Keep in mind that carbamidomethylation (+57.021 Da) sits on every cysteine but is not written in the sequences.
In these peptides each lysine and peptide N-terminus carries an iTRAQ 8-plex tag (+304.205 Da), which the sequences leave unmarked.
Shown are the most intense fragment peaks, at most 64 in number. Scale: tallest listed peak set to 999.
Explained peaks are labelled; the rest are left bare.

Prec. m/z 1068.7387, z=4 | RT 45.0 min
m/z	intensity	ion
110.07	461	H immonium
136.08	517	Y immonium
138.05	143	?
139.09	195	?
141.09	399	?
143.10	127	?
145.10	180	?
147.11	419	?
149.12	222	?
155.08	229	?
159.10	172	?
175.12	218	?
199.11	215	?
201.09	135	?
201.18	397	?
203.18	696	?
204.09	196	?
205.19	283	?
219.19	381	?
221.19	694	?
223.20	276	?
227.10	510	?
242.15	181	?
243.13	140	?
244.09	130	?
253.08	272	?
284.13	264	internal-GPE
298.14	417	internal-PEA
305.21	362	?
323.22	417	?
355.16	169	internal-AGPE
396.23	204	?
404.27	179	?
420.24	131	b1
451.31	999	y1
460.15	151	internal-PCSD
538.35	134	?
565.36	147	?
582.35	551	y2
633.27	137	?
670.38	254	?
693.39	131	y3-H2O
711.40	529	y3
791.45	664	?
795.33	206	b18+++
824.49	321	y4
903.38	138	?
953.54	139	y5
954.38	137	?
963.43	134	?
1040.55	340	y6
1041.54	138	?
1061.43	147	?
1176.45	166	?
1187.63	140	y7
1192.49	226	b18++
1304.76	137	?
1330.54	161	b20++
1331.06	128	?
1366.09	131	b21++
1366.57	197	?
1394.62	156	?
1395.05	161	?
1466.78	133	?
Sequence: N[Deamidated]WGHHWNENGASDNPCSDIYAGPEAFSEIEMK
How sure: leaning
Other contenders: NWGHHWNEN[Deamidated]GASDNPCSDIYAGPEAFSEIEMK - doubtful
Same sequence; the site is what is uncertain.
Observed mass: 4270.926 Da

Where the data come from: The specimen is from Penaeus vannamei. The sample: material: hepatopancreas; treatment: white spot syndrome virus infection; time: 12 h post infection. The protease used was trypsin. Mass spectrometer: Q Exactive HF.